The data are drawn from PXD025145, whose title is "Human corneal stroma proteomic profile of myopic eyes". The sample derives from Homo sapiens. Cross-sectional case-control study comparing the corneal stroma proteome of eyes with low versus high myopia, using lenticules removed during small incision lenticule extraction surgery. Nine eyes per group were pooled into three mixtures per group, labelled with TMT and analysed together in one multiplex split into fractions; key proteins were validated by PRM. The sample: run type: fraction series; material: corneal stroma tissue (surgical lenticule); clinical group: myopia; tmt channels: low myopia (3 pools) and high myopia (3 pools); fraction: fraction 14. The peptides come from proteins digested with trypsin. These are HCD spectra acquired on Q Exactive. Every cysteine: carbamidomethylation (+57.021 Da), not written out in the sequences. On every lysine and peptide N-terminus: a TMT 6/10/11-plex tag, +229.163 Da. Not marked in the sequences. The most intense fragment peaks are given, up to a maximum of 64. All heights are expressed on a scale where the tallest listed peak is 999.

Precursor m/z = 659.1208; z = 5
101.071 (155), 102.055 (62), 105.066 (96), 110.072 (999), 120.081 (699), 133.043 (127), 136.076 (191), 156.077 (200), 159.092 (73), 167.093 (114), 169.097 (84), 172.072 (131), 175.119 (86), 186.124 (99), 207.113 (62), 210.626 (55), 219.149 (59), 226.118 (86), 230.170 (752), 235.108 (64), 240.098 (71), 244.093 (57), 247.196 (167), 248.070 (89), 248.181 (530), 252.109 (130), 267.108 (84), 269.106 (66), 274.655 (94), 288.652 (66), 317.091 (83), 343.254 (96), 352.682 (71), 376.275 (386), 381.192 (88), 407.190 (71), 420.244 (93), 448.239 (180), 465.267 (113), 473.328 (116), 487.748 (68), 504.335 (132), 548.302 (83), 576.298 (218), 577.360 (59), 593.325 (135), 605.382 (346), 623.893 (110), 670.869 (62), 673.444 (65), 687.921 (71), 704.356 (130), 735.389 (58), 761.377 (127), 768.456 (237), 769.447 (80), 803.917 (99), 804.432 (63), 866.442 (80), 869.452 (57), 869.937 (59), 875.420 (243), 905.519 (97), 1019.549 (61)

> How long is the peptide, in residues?
A total of 23 residues.

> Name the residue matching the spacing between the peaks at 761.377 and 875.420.
The gap is 114.043, which matches asparagine (N), residue mass 114.043.

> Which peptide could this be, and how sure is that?
1) W(+31.99)QQGNVFSCSVMHEALHNHYTQK (confidence 90%)

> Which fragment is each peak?
376.275 y1 +K
504.335 y2 +Q
605.382 y3 +T
1019.549 y6 +NHY
670.869 y9²⁺ +ALH
735.389 y10²⁺ +E
803.917 y11²⁺ +H
448.239 b1 +W(+31.99)
576.298 b2 +Q
704.356 b3 +Q
761.377 b4 +G
875.420 b5 +N
420.244 a1
548.302 a2
172.072 int(GN)
207.113 int(FS-CO)
235.108 int(FS)
248.070 int(SC)
252.109 int(HN)
267.108 int(HE)
269.106 int(MH)
101.071 Q immonium
102.055 E immonium
110.072 H immonium
120.081 F immonium
133.043 C(cam) immonium
136.076 Y immonium
159.092 W immonium
230.170 intact tag

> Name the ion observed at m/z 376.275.
mz=376.275; ion=y1; description=the last residue (K), charge 1+